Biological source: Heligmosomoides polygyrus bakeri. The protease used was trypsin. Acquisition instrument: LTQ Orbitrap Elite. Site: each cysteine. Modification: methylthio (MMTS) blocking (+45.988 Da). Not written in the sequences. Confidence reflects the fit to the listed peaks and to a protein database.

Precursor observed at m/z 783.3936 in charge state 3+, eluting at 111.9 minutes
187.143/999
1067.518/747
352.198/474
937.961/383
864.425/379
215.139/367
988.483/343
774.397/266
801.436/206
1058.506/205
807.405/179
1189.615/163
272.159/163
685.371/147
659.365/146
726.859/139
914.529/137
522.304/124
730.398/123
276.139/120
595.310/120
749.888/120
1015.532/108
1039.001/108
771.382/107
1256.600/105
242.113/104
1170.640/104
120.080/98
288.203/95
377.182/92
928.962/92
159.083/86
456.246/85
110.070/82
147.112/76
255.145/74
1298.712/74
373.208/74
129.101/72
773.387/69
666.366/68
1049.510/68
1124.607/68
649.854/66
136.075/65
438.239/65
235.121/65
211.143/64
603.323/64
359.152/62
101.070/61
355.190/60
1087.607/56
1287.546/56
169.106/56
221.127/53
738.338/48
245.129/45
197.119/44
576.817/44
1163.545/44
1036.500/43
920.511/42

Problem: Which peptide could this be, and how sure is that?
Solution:
- TLGTTFNDEAQQQLAAHGLPHV - confident

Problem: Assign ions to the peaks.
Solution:
101.070 imm Q
110.070 imm H
120.080 imm F
187.143 a2
211.143 int(LP)
215.139 b2
235.121 int(PH)
255.145 y2
272.159 b3
352.198 y3
373.208 b4
456.246 b5-18
522.304 y5
649.854 y12^2
659.365 y6
685.371 y13^2
730.398 y7
749.888 y14^2
801.436 y8
807.405 y15^2
864.425 y16^2
914.529 y9
928.962 y17-18^2
937.961 y17^2
988.483 y18^2
1039.001 y19^2
1058.506 y20-18^2
1067.518 y20^2
1170.640 y11

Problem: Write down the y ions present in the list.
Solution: y2, y3, y5, y6, y7, y8, y9, y11, y12, y13, y14, y15, y16, y17, y18, y19 and y20.

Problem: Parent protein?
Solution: GLOBIN domain-containing protein (HPBE_LOCUS26522, A0A183GV03), residues 155 to 176 (shared; other genes: 1).